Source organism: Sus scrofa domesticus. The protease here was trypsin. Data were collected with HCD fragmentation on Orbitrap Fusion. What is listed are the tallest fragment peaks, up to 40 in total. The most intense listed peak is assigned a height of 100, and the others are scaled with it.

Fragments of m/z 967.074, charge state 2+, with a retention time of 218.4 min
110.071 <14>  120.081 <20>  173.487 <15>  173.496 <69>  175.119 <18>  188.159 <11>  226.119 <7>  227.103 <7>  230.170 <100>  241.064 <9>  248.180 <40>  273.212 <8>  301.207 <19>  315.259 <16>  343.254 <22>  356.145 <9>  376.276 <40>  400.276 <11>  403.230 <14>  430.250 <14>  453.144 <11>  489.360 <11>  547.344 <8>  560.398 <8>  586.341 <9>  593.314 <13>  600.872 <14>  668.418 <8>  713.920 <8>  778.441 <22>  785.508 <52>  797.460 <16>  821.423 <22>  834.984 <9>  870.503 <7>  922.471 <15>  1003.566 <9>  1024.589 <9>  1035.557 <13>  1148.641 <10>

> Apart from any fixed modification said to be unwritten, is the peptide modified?
Yes. Reportable: a TMT 6/10/11-plex tag on the N-terminus and a TMT 6/10/11-plex tag on K13.

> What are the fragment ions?
whole tag (230.170); a1 (273.212); b1 (301.207); y1 (376.276); b2 (430.250); y2 (489.360); y3 (560.398); b3 (593.314); y5 (785.508); b5 (821.423); b6 (922.471); b7 (1035.557); b8 (1148.641)

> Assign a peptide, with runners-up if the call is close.
[TMT6plex]-AEYLDTLIPQALK[TMT6plex]
Confidence: 99%